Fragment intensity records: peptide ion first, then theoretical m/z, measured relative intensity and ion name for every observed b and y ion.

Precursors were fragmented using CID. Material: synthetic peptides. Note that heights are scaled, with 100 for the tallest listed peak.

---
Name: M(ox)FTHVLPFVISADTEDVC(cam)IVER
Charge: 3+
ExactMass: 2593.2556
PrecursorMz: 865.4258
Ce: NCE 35
peak_mz: [304.162, 373.189, 403.230, 421.715, 495.249, 510.245, 516.314, 533.218, 544.784, 560.769, 601.326, 618.282, 632.286, 644.842, 653.801, 676.345, 680.360, 697.317, 737.874, 745.370, 753.859, 775.413, 788.397, 803.393, 852.919, 890.440, 910.432, 925.454, 989.491, 1019.483, 1031.530, 1088.560, 1100.059, 1120.530, 1150.583, 1201.644, 1210.579, 1235.557, 1288.676, 1306.594, 1359.713, 1393.626, 1506.710, 1704.830]
y: [18, 1, 43, 1, 3, 1, 30, 3, 33, 2, 28, 4, 5, 31, 1, 100, 8, 20, 8, 30, 10, 28, 65, 12, 41, 38, 37, 7, 14, 27, 31, 34, 3, 19, 1, 24, 43, 18, 12, 5, 4, 6, 2, 3]
ann: ["y2", "b6++", "y3", "b7++", "b8++", "y8++", "y4", "b4", "b9++", "y9++", "b10++", "y10++", "b5", "b11++", "y11++", "y5", "b12++", "y12++", "b13++", "b6", "y13++", "y6", "b14++", "y14++", "b15++", "y7", "b16++", "y16++", "b8", "y8", "y18++", "b9", "y19++", "y9", "y20++", "b10", "b21++", "y10", "b11", "y11", "b12", "y12", "y13", "b15"]

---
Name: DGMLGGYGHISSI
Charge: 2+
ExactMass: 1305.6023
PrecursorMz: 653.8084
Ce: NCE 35
peak_mz: [219.134, 304.096, 306.166, 307.169, 388.701, 417.180, 417.211, 419.250, 444.687, 445.722, 474.202, 501.229, 502.264, 531.223, 544.745, 556.309, 567.784, 588.261, 596.295, 613.330, 694.286, 751.308, 776.394, 833.415, 888.367, 890.437, 1001.451, 1003.521, 1088.483, 1134.561, 1175.515, 1191.583]
y: [7, 34, 3, 1, 1, 17, 17, 3, 1, 1, 10, 3, 14, 7, 4, 6, 9, 17, 5, 25, 11, 3, 12, 32, 8, 100, 18, 34, 29, 1, 5, 1]
ann: ["y2", "b3", "y3", "y6++", "y7++", "b4", "y8++", "y4", "b9++", "y9++", "b5", "b10++", "y10++", "b6", "b11++", "y5", "y11++", "b12++", "y12++", "y6", "b7", "b8", "y7", "y8", "b9", "y9", "b10", "y10", "b11", "y11", "b12", "y12"]

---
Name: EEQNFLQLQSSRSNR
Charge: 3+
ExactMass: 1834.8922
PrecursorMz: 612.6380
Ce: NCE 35
peak_mz: [175.119, 259.092, 266.651, 289.162, 310.167, 353.683, 376.194, 387.151, 417.712, 474.254, 501.194, 532.295, 538.284, 594.826, 619.327, 648.262, 668.360, 706.359, 725.381, 730.860, 761.346, 774.376, 789.411, 834.418, 947.502, 1002.489, 1217.580]
y: [2, 2, 2, 3, 6, 11, 2, 1, 21, 61, 1, 1, 59, 100, 1, 2, 29, 2, 37, 1, 1, 1, 15, 1, 1, 1, 1]
ann: ["y1", "b2", "y4++", "y2", "y5++", "y6++", "y3", "b3", "y7++", "y8++", "b4", "y4", "y9++", "y10++", "y5", "b5", "y11++", "y6", "y12++", "b12++", "b6", "b13++", "y13++", "y7", "y8", "b8", "b10"]

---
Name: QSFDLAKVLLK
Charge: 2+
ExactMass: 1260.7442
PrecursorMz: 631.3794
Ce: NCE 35
peak_mz: [216.098, 260.197, 336.244, 363.166, 373.281, 392.786, 445.243, 450.300, 472.349, 478.193, 501.785, 523.834, 558.327, 567.350, 591.277, 600.444, 662.314, 671.481, 784.565, 790.409, 889.478, 899.592, 1002.562, 1046.661, 1115.646, 1133.693]
y: [8, 35, 1, 9, 37, 41, 6, 11, 49, 13, 3, 49, 47, 45, 10, 60, 11, 100, 93, 7, 11, 43, 20, 58, 34, 9]
ann: ["b2", "y2", "y6++", "b3", "y3", "y7++", "b8++", "y8++", "y4", "b4", "b9++", "y9++", "b10++", "y10++", "b5", "y5", "b6", "y6", "y7", "b7", "b8", "y8", "b9", "y9", "b10", "y10"]

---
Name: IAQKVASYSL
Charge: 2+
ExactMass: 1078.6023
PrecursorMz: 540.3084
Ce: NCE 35
peak_mz: [185.128, 219.134, 306.197, 313.187, 349.713, 382.197, 384.219, 431.245, 441.282, 448.248, 469.229, 474.761, 483.766, 540.266, 540.350, 611.388, 639.335, 698.420, 767.430, 861.483, 895.488, 948.515, 966.525]
y: [8, 31, 1, 10, 1, 15, 1, 5, 9, 33, 49, 41, 8, 1, 1, 100, 8, 20, 22, 53, 35, 19, 10]
ann: ["b2", "y2", "b6++", "b3", "b7++", "y3", "y7++", "b8++", "b4", "y8++", "y4", "b9++", "y9++", "y5", "b5", "b6", "y6", "b7", "y7", "b8", "y8", "b9", "y9"]

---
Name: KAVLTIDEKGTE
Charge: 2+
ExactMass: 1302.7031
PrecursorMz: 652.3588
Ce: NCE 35
peak_mz: [200.139, 249.108, 299.208, 306.130, 339.651, 371.229, 396.193, 412.292, 434.225, 446.717, 499.798, 503.259, 513.340, 528.308, 563.267, 578.832, 588.311, 626.424, 678.294, 741.451, 791.378, 870.493, 892.426, 998.588, 1005.510, 1055.609, 1104.578, 1156.657, 1175.615]
y: [4, 5, 16, 4, 1, 1, 2, 51, 23, 1, 5, 3, 33, 6, 74, 69, 7, 45, 51, 85, 51, 27, 100, 38, 63, 8, 39, 4, 39]
ann: ["b2", "y2", "b3", "y3", "y6++", "b7++", "y7++", "b4", "y4", "y8++", "b9++", "y9++", "b5", "b10++", "y5", "b11++", "y11++", "b6", "y6", "b7", "y7", "b8", "y8", "b9", "y9", "b10", "y10", "b11", "y11"]

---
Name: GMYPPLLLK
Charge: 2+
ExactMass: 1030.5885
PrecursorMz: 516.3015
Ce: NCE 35
peak_mz: [147.113, 189.069, 260.197, 340.739, 352.133, 373.281, 422.271, 449.185, 486.365, 487.791, 546.238, 583.418, 659.322, 680.471, 772.406, 843.534, 885.490]
y: [1, 8, 1, 3, 36, 1, 84, 1, 1, 2, 1, 3, 1, 100, 2, 41, 5]
ann: ["y1", "b2", "y2", "y6++", "b3", "y3", "y7++", "b4", "y4", "y8++", "b5", "y5", "b6", "y6", "b7", "y7", "b8"]

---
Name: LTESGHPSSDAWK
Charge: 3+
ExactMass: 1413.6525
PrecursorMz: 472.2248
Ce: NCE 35
peak_mz: [147.113, 167.100, 215.139, 260.132, 313.151, 333.192, 344.182, 347.164, 395.690, 404.229, 405.193, 431.214, 448.709, 464.220, 488.235, 492.730, 506.223, 519.256, 536.246, 541.741, 600.768, 606.288, 625.294, 634.781, 651.291, 693.320, 790.373, 809.379, 927.432, 984.453, 1011.438, 1071.485, 1082.475]
y: [1, 1, 9, 1, 1, 1, 1, 1, 9, 2, 1, 1, 1, 2, 1, 3, 1, 1, 12, 1, 100, 1, 2, 1, 19, 1, 3, 1, 1, 1, 1, 1, 1]
ann: ["y1", "y2++", "b2", "y4++", "b6++", "y2", "b3", "y6++", "y7++", "y3", "b8++", "b4", "b9++", "y8++", "b5", "y9++", "b10++", "y4", "y10++", "b11++", "y11++", "y5", "b6", "b12++", "y12++", "y6", "y7", "b8", "y8", "y9", "b10", "y10", "b11"]

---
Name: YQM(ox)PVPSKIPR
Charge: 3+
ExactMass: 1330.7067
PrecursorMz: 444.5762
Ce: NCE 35
peak_mz: [175.119, 193.132, 257.179, 272.172, 292.129, 300.695, 349.221, 385.256, 398.756, 439.165, 447.282, 474.236, 513.351, 520.800, 536.217, 579.305, 584.829, 600.383, 635.286, 697.436, 732.339, 796.504, 819.371, 893.557, 947.466, 1060.550]
y: [1, 1, 1, 2, 19, 1, 24, 3, 3, 3, 1, 1, 2, 100, 1, 1, 7, 4, 4, 15, 1, 1, 1, 1, 1, 1]
ann: ["y1", "y3++", "y4++", "y2", "b2", "y5++", "y6++", "y3", "y7++", "b3", "y8++", "b8++", "y4", "y9++", "b4", "b10++", "y10++", "y5", "b5", "y6", "b6", "y7", "b7", "y8", "b8", "b9"]